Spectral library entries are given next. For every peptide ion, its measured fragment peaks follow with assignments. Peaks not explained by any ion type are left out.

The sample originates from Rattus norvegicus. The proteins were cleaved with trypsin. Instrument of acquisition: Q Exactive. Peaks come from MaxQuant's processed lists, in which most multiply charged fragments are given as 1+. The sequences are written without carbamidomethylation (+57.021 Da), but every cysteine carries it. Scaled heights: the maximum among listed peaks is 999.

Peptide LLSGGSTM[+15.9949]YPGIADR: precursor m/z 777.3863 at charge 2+
136.08=180 [imm. Y]
158.09=63 [y1-NH3]
175.12=470 [y1]
290.14=59 [y2]
339.20=52 [PGIA internal]
361.18=145 [y3]
531.29=82 [y5]
628.34=999 [y6]
791.40=178 [y7]
938.44=90 [y8]
1039.48=96 [y9]
Confidence in the match: 99%